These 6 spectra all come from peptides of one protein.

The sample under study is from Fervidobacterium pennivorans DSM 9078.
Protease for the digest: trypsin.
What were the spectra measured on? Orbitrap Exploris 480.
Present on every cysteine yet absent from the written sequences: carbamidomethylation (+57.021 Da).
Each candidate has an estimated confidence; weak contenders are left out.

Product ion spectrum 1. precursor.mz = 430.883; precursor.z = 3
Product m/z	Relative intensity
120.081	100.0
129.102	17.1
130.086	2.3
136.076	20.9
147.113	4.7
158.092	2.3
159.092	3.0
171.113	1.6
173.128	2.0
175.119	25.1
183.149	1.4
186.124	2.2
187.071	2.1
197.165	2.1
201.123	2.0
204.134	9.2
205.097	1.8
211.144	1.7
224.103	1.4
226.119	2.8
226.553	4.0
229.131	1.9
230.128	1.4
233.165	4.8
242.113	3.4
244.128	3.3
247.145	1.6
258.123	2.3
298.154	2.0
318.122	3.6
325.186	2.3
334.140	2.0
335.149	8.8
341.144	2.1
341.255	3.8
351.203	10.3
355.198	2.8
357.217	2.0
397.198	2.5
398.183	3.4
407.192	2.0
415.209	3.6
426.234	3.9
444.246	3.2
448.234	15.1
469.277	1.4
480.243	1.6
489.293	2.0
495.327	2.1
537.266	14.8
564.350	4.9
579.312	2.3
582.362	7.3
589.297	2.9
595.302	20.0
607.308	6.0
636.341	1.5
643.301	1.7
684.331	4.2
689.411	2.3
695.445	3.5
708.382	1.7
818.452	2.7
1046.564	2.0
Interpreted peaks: y1 +K at 147.11, y2 +G at 204.13, y3 +F at 351.20, y4 +E at 480.24, y5 +G at 537.27, y6 +F at 684.33, b2 +KD at 244.13, b3 +L at 357.22, b4 +S at 444.25, b5 +Y at 607.31, y1-H2O at 129.10, y1-NH3 at 130.09, y2-H2O at 186.12, b2-H2O at 226.12, b4-H2O at 426.23, b5-H2O at 589.30, b7-H2O^2 at 397.20, a5 at 579.31, internal-LS-CO at 173.13, internal-GE at 187.07, internal-LS at 201.12, internal-FG at 205.10, internal-FGE at 334.14, immonium F at 120.08, immonium Y at 136.08
Candidate: KDLSYFGEFGK
Estimated probability: 0.99
Lower-ranked matches: -
Probable co-eluting peptide: KVIPGSLFICR, charge 3, m/z 430.58; its peaks: y1 at 175.12, y2 at 335.15, b3 at 341.26, y3 at 448.23, b5 at 495.33, b6 at 582.36, y4 at 595.30, b7 at 695.45, y5 at 708.38

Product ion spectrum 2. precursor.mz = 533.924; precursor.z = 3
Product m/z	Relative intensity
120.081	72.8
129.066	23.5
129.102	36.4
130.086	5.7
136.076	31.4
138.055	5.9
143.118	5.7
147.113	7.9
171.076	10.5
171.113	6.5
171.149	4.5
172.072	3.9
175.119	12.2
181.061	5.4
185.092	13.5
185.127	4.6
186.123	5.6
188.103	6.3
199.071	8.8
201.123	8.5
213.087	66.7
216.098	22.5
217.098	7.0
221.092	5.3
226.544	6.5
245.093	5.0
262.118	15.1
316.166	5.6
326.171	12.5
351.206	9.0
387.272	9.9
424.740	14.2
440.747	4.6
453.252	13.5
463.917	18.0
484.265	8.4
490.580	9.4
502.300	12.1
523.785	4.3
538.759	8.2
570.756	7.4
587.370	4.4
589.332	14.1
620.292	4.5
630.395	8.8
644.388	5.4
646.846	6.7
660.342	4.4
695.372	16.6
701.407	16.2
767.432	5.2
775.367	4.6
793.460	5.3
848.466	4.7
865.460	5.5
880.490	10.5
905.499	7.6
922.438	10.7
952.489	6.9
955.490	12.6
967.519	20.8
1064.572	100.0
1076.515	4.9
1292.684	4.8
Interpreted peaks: y1 +K at 147.11, y5 at 660.34, y6 +D at 775.37, y7 +F at 922.44, y9^2 +AM[Oxidation] at 570.76, y10^2 +V at 620.29, b2 +FN at 262.12, y1-H2O at 129.10, y1-NH3 at 130.09, y9-CH4SO at 1076.52, y9-CH4SO^2 at 538.76, b2-NH3 at 245.09, immonium F at 120.08
Candidate: FNVVAM[Oxidation]FDNDRQK
Estimated probability: 0.99
Lower-ranked matches: -

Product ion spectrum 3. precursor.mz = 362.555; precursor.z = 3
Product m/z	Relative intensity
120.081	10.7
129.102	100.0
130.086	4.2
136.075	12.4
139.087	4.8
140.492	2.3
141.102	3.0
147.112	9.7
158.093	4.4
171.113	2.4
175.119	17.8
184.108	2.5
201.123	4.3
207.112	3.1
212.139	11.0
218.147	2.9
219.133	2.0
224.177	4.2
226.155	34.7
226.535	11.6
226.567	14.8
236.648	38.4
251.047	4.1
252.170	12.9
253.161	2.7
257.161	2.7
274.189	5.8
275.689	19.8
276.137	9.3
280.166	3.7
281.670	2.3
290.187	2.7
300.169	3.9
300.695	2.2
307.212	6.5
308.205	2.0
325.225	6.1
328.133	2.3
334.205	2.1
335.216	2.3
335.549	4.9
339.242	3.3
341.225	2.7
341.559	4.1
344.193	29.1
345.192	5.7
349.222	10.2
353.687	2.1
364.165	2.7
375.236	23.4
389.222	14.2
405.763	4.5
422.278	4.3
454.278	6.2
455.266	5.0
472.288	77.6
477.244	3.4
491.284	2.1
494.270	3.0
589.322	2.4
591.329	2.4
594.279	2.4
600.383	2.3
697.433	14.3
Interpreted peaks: y1 +R at 175.12, y2 +V at 274.19, y3 +T at 375.24, y4 +P at 472.29, y4^2 at 236.65, y5 +K at 600.38, y5^2 at 300.70, y6 +P at 697.43, y6^2 at 349.22, y7^2 +I at 405.76, b2 +M[Oxidation]K at 276.14, b3 +I at 389.22, y1-NH3 at 158.09, y2-NH3 at 257.16, y4-H2O at 454.28, y4-NH3 at 455.27, b2-CH4SO at 212.14, b3-CH4SO at 325.23, b4-CH4SO at 422.28, precursor-CH4SO^3 at 341.23, internal-KIP at 339.24
Candidate: M[Oxidation]KIPKPTVR
Estimated probability: 0.99
Lower-ranked matches: -

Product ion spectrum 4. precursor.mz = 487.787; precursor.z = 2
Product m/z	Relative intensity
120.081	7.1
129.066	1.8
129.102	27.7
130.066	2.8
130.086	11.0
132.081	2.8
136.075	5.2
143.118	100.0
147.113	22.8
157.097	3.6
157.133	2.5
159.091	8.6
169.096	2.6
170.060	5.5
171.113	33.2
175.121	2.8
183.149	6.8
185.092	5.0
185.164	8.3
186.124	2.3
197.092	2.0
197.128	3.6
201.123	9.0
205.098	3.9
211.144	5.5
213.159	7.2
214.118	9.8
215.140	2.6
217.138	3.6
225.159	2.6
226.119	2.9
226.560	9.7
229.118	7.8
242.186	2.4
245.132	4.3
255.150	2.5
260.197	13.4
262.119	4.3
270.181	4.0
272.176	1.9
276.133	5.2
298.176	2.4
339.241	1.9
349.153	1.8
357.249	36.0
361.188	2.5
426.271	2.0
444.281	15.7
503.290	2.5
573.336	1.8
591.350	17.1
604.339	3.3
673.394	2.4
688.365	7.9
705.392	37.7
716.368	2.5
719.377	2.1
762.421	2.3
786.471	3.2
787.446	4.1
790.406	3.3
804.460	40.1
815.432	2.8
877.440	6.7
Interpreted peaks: y1 +K at 147.11, y2 +I at 260.20, y3 +P at 357.25, y4 +S at 444.28, y5 +F at 591.35, y6 +N at 705.39, y7 +V at 804.46, b2 +GI at 171.11, b3 +V at 270.18, y1-H2O at 129.10, y1-NH3 at 130.09, y3-H2O at 339.24, y4-H2O at 426.27, y5-H2O at 573.34, y6-NH3 at 688.37, a2 at 143.12, a3 at 242.19, internal-SP-CO at 157.10, internal-PI-CO at 183.15, internal-SP at 185.09, internal-IV-CO at 185.16, internal-VN-CO at 186.12, internal-PI at 211.14, internal-IV at 213.16, internal-VN at 214.12, internal-NF at 262.12, internal-SPI at 298.18, internal-NFS at 349.15, internal-VNF at 361.19, immonium F at 120.08
Candidate: GIVNFSPIK
Estimated probability: 0.99
Lower-ranked matches: -

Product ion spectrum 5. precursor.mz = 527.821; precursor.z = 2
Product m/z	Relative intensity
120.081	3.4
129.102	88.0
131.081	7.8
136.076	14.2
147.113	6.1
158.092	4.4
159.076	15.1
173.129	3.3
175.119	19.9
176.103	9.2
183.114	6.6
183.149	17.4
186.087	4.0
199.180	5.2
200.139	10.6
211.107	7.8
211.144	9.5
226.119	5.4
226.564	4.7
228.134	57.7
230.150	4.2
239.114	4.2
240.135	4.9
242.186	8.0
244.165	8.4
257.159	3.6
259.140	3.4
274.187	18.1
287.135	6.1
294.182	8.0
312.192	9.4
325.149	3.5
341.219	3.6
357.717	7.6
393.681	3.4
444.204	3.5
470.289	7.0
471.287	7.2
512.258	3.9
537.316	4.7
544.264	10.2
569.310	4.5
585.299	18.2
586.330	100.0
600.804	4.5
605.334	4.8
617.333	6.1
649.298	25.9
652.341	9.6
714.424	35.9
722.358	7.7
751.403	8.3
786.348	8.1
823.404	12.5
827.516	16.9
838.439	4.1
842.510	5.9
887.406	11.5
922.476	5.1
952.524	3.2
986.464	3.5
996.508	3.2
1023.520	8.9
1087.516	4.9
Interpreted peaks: y1 +R at 175.12, y2 +V at 274.19, y5 +PSQ at 586.33, y6 +K at 714.42, y6^2 at 357.72, y7 +I at 827.52, b2 +LN at 228.13, b3 +I at 341.22, y1-NH3 at 158.09, y2-NH3 at 257.16, y5-NH3 at 569.31, b2-NH3 at 211.11, a2 at 200.14
Candidate: LNIKPSQVR
Estimated probability: 0.99
Lower-ranked matches: -
Probable co-eluting peptide: TGQPLTVTHPEM[Oxidation]TR, charge 3, m/z 528.60; its peaks: b2 at 159.08, b3 at 287.14, y5 at 649.30, y7 at 887.41, y9 at 1087.52

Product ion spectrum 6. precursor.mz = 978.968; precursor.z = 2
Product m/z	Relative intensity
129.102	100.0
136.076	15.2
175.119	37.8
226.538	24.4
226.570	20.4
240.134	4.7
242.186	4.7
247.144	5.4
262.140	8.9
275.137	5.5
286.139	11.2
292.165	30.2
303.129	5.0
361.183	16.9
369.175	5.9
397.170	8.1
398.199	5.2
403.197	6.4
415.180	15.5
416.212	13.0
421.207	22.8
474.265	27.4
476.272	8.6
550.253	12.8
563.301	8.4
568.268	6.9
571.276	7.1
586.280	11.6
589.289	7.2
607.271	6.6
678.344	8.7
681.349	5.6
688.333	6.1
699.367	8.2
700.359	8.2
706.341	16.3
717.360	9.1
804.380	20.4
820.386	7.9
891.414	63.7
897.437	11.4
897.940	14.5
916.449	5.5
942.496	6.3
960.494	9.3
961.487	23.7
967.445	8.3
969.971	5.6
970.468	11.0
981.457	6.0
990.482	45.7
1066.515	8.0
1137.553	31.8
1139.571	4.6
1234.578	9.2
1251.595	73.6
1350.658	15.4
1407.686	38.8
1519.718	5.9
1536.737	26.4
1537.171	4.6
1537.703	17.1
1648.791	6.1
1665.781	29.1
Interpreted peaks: y1 +R at 175.12, y3 +AD at 361.18, y4 +I at 474.27, y5 +D at 589.29, y6 +Q at 717.36, y7 +S at 804.38, y8 +S at 891.41, y9 +V at 990.48, y10 +F at 1137.55, y11 +N at 1251.60, y12 +V at 1350.66, y13 +G at 1407.69, y14 +E at 1536.74, y15 +E at 1665.78, y16^2 +K at 897.44, b2 +YK at 292.17, b3 +E at 421.21, b4 +E at 550.25, b5 +G at 607.27, b6 +V at 706.34, b7 +N at 820.39, b8 +F at 967.45, b9 +V at 1066.52, y5-H2O at 571.28, y11-NH3 at 1234.58, y14-NH3 at 1519.72, b2-NH3 at 275.14, b3-H2O at 403.20, b6-H2O at 688.33, b10-H2O^2 at 568.27, a6 at 678.34, precursor-H2O^2 at 969.97, internal-FV at 247.14, internal-EGV at 286.14, internal-SSQ at 303.13, internal-EEGV at 415.18, immonium Y at 136.08, y16^2 iso1 at 897.94, precursor-H2O^2 iso1 at 970.47
Candidate: YKEEGVNFVSSQDIADR
Estimated probability: 0.99
Lower-ranked matches: -

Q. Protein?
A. Redox-sensing transcriptional repressor Rex (rex, H9UBS4).

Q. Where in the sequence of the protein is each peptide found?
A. MKIPKPTVR (1-9), YKEEGVNFVSSQDIADR (21-37), LNIKPSQVR (38-46), KDLSYFGEFGK (47-57), FNVVAMFDNDRQK (106-118), GIVNFSPIK (169-177).

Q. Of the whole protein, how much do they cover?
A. Sequence coverage: 68/214 residues, 32%.